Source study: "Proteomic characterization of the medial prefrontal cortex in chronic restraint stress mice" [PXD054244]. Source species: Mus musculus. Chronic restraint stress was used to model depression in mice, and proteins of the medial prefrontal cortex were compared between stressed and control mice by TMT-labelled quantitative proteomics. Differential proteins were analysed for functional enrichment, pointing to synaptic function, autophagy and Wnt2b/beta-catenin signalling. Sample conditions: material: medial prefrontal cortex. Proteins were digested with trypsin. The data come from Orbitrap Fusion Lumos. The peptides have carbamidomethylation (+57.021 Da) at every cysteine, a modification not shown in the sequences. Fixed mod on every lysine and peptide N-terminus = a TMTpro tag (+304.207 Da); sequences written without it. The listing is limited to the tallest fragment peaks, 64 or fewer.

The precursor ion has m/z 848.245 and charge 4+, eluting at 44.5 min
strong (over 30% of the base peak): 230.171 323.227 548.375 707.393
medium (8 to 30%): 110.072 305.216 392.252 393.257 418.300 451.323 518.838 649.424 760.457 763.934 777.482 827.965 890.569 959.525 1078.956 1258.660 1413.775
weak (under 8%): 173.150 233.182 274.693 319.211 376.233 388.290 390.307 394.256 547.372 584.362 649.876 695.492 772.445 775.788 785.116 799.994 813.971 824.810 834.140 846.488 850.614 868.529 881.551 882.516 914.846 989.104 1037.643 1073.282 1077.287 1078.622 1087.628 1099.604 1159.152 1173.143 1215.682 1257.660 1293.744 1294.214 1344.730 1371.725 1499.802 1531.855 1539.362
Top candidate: LKGEMMDLQHGSLFLKTPK (good, 90%)
PTMs: only the fixed ones | Chemical formula: C129[13C]28H261N29[15N]8O39S2 | Backbone bonds with an ion: 11 of 18 | Protein: L-lactate dehydrogenase A chain (Ldha, P06151) | Residues the ladder does not order: G3-E4, H10-K16
Peak labels:
- y1, 451.323
- y2, 548.375
- y2^2, 274.693
- y3, 649.424
- y12^2, 989.104
- b1, 418.300
- b2, 850.614
- b4^2, 518.838
- b5^2, 584.362
- b6^2, 649.876
- b7, 1413.775
- b7^2, 707.393
- b8^2, 763.934
- b9^2, 827.965
- b12-H2O^2, 959.525
- a1, 390.307
- Imm-H, 110.072
- whole tag, 305.216